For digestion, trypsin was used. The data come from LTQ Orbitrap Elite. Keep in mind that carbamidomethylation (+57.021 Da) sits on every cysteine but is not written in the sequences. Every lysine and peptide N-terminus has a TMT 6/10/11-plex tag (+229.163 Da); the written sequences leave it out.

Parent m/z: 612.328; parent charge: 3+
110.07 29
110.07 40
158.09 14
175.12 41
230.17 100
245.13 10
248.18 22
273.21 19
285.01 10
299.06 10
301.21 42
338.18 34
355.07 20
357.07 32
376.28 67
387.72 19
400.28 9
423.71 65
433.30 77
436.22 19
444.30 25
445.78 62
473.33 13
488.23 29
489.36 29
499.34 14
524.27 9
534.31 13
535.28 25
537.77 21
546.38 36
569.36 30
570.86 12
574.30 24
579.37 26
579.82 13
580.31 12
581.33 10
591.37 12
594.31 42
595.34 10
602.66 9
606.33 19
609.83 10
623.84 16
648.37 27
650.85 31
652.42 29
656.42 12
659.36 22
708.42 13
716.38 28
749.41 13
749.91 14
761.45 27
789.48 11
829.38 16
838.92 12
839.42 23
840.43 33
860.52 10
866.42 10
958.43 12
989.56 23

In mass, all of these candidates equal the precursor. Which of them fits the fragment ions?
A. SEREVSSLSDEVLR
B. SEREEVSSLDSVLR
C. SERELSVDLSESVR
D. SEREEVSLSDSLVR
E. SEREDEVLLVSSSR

SEREDEVLLVSSSR, candidate E. Series b and y, matched ions: 1 for A, 2 for B, 1 for C, 3 for D and 12 for E.

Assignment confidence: secure
Matched peaks:
175.12 → y1
436.22 → y4
535.28 → y5
648.37 → y6
761.45 → y7
860.52 → y8
989.56 → y9
423.71 → b5++
488.23 → b6++
537.77 → b7++
594.31 → b8++
650.85 → b9++
158.09 → y1-NH3
245.13 → y2-NH3
829.38 → b5-NH3
958.43 → b6-NH3
606.33 → parent-H2O+++
230.17 → tag ion